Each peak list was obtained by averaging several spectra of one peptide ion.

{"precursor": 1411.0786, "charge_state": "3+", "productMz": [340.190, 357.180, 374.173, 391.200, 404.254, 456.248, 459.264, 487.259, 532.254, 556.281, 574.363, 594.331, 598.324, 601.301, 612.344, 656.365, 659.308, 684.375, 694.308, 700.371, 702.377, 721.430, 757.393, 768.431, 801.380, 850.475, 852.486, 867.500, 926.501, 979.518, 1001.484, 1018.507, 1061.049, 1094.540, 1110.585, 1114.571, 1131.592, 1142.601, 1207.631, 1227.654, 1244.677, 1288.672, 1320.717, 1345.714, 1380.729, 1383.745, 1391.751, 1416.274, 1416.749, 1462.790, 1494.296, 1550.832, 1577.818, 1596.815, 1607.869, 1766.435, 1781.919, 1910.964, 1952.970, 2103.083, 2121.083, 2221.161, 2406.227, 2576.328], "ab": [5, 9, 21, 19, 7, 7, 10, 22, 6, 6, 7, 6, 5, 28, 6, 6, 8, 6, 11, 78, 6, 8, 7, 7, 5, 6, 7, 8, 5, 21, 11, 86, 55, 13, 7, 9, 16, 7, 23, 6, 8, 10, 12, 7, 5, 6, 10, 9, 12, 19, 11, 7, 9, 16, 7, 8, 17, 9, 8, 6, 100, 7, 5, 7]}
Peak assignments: y3 404.254 | y5 574.363 | y6 721.430 | y7 850.475 | y8 979.518 | y9 1094.540 | y10 1207.631 | y11 1320.717 | y12 1391.751 | y13 1462.790 | y14 1577.818 | y16 1781.919 | y17 1910.964 | y19 2121.083 | y19^2 1061.049 | y20^2 1110.585 | y22 2406.227 | y24 2576.328 | y24^2 1288.672 | y26^2 1380.729 | y29^2 1494.296 | y30^2 1550.832 | y34^2 1766.435 | b3 374.173 | b4 487.259 | b5 601.301 | b6 700.371 | b7 757.393 | b9 1018.507 | b10 1131.592 | b11 1244.677 | y19-H2O 2103.083 | b9-NH3 1001.484 | b10-NH3 1114.571 | b11-NH3 1227.654 | b13-NH3 1383.745 | a4 459.264 | internal PIE 340.190 | internal GLDA 357.180 | internal YLN 391.200 | internal PIEGFD 659.308
Candidates, best first:
1) Q[-17.0265]VYLNVGNFLLGVAALGLDAVPIEGFDAAILDEEFGLKEK: 0.99
PTMs: cyclisation to pyroglutamate on Q1; Chemical formula: C197H304N44O59; Calculated mass: 4230.2140 Da; Share of listed intensity explained: 81%; Bonds covered: 26 of 39; Residues whose order the peaks leave open: Q1-Y3, N8-F9, G12-A14, A15-L16, G17-L18, D19-A20, P22-I23, G25-F26, G36-L37, K38-K40

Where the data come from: Sample: Escherichia coli. Fragmentation by HCD.